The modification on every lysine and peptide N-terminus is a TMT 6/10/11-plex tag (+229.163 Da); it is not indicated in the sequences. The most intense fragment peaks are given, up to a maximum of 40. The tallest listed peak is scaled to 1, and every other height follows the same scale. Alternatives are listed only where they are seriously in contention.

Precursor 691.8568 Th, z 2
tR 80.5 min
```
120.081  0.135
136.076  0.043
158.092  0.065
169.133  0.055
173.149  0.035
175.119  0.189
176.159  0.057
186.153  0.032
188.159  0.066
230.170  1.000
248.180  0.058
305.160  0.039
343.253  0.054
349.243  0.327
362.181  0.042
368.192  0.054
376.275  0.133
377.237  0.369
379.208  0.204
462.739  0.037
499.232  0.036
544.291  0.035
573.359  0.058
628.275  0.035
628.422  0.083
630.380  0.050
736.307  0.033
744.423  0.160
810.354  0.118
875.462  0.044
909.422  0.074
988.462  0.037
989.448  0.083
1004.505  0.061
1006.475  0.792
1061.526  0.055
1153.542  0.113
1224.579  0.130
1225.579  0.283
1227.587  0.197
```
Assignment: FPVGNMEGFR - high
Explained intensity: 74%
Cleavages seen: 9 of 9
Protein match: Cytochrome P450 6a22 (Cyp6a22, Q9V769)
Ion assignments: [(120.081, "imm. F"), (158.092, "y1-NH3"), (175.119, "y1"), (230.170, "intact tag"), (305.160, "y2-NH3"), (349.243, "a1"), (362.181, "y3-NH3"), (368.192, "PVGN internal"), (377.237, "b1"), (379.208, "y3"), (499.232, "PVGNM internal"), (573.359, "b3"), (628.275, "PVGNME internal"), (630.380, "b4"), (736.307, "y6-NH3"), (744.423, "b5"), (810.354, "y7"), (875.462, "b6"), (909.422, "y8"), (988.462, "y9-H2O"), (989.448, "y9-NH3"), (1004.505, "b7"), (1006.475, "y9"), (1061.526, "b8")]

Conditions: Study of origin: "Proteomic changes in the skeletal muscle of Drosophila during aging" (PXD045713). In terms of species, the sample is from Drosophila melanogaster. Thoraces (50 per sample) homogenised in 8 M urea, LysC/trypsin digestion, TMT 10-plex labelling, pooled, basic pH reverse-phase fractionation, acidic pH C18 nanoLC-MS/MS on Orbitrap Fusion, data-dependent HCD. Experimental condition: run type: fraction series; strain: w1118; material: thorax (skeletal muscle), male; mixed conditions: age 1 week and 8 weeks; fraction: 5. The enzyme used for digestion was trypsin. Acquisition: HCD on Orbitrap Fusion.